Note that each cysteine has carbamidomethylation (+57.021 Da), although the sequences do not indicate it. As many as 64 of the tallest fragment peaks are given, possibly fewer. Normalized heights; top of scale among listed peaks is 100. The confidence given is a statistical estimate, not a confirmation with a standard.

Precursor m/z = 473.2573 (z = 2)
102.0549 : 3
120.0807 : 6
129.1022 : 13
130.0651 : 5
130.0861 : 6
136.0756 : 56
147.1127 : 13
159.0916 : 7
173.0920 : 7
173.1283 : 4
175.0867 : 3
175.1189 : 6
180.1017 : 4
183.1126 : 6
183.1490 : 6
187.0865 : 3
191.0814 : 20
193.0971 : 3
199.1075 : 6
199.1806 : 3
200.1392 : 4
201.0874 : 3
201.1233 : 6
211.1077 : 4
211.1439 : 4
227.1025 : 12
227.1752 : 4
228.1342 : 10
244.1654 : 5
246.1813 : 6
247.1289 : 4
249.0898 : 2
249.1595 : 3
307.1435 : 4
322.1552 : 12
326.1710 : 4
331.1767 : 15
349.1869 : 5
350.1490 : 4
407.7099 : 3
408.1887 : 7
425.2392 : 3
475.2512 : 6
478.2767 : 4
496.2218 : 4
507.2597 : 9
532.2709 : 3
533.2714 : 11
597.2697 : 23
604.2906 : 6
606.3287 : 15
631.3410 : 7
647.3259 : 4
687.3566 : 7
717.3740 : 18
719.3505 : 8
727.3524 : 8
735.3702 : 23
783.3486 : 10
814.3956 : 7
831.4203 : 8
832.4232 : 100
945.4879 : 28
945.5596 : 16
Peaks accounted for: 147.11 is y(1); 307.14 is y(2); 408.19 is y(3); 507.26 is y(4); 606.33 is y(5); 735.37 is y(6); 832.42 is y(7); 211.14 is b(2); 129.10 is y(1)-H2O; 130.09 is y(1)-NH3; 407.71 is y(7)-H2O++; 183.15 is a(2); 326.17 is PEV internal; 425.24 is PEVV internal; 102.05 is E immonium
Best candidate: LPEVVTCK, 99%
Mods: only the fixed ones
Elemental formula: C41H72N10O13S
Precursor error: -0.1 ppm
Measured neutral mass: 944.500 Da
Order not fixed by the main ion series: none

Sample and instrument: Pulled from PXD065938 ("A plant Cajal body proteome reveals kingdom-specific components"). The sample was prepared from Nicotiana benthamiana. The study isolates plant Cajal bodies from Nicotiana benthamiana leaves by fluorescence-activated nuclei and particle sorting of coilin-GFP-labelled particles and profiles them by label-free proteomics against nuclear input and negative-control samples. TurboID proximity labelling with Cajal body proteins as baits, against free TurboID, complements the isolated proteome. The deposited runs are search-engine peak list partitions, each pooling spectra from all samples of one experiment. Sample conditions: material: leaf nuclear fractions and isolated Cajal bodies; extract: fluorescence-activated sorted nuclei and particles, crosslink reversed; method: label-free, Orbitrap Exploris 480, top20 HCD; pooled peak list. Digestion was done with trypsin. Fragment peaks have been charge-reduced to 1+ wherever their charge could be determined.